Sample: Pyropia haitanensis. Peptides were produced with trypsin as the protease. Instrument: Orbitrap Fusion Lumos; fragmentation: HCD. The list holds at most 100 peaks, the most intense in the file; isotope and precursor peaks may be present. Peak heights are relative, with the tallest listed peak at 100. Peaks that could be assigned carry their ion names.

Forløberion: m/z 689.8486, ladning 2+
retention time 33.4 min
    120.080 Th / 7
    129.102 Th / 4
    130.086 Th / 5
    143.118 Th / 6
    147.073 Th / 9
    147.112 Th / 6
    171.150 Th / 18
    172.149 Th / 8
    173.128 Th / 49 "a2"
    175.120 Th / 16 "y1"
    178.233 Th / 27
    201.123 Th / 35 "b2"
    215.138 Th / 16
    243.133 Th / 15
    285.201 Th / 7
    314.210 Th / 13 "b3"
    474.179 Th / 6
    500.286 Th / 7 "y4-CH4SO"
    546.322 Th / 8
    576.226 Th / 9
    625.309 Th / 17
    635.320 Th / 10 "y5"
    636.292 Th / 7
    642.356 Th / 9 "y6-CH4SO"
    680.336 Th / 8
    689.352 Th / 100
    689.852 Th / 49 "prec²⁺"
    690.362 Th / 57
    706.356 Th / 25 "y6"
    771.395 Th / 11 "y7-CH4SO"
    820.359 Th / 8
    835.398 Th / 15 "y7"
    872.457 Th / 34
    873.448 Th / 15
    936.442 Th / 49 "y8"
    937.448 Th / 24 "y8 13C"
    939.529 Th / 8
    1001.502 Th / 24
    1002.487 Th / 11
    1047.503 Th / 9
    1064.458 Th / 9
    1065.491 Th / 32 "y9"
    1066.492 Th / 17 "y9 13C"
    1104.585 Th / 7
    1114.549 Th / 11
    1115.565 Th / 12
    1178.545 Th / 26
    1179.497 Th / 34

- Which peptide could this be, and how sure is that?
  SILETEAAM(ox)EIR
P(correct): 99%
Alternative assignments: none in contention